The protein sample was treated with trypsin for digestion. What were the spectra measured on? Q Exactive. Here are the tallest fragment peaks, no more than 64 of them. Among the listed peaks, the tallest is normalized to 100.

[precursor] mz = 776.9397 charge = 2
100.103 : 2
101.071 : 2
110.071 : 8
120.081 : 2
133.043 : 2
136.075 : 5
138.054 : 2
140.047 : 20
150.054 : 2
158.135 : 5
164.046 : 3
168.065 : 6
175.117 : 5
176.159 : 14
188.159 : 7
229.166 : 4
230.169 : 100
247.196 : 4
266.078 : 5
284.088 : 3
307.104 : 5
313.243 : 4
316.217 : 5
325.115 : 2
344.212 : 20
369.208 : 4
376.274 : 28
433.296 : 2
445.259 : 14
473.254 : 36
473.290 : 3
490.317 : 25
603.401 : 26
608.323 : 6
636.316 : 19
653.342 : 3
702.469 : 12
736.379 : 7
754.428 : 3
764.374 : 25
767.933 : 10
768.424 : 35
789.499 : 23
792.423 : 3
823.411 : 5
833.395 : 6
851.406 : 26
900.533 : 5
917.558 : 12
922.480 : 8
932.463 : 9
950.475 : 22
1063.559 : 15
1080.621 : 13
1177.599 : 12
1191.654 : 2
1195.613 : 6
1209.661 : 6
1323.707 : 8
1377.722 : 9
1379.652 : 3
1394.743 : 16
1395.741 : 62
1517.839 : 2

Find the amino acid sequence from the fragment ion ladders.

Precursor record: m/z 776.9397 | charge 2+ | neutral mass 1551.865 Da.

y series, C-terminal end first, starting from the mass of water plus a proton (19.018):
y1 376.274: +357.256 = K(+229.16)
y2 490.317: +114.043 = N
y3 603.401: +113.084 = L/I
y4 702.469: +99.068 = V
y5 789.499: +87.030 = S
y6 917.558: +128.059 = Q
y7 1080.621: +163.063 = Y
y8 1209.661: +129.040 = E
Mass difference, last y ion to MH+: 343.21 = N with the terminal +229.16

b-ion series, N-terminus onward, starting at 1.007 (a proton):
b1 344.212: +343.205 = N with the terminal +229.16
b2 473.254: +129.042 = E
b3 636.316: +163.062 = Y
b4 764.374: +128.058 = Q
b5 851.406: +87.032 = S
b6 950.475: +99.069 = V
b7 1063.559: +113.084 = L/I
b8 1177.599: +114.040 = N
MH+ minus water minus the last b ion: 357.26 = K(+229.16)

Matched peptide: (+229.16)-NEYQSVLNK(+229.16). Calculated mass: 1551.866 Da. The steps do not tell L from I, so the letters chosen there are not shown by the ladders.

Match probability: 99%
Fragment ions: 376.27 is y(1), 490.32 is y(2), 603.40 is y(3), 702.47 is y(4), 789.50 is y(5), 917.56 is y(6), 1080.62 is y(7), 1209.66 is y(8), 344.21 is b(1), 473.25 is b(2), 636.32 is b(3), 764.37 is b(4), 851.41 is b(5), 950.48 is b(6), 1063.56 is b(7), 1177.60 is b(8), 473.29 is y(2)-NH3, 900.53 is y(6)-NH3, 1191.65 is y(8)-H2O, 833.40 is b(5)-H2O, 932.46 is b(6)-H2O, 316.22 is a(1), 445.26 is a(2), 608.32 is a(3), 736.38 is a(4), 823.41 is a(5), 922.48 is a(6), 767.93 is precursor-H2O 2+, 768.42 is precursor-NH3 2+, 101.07 is imm Q, 136.08 is imm Y, 230.17 is tag ion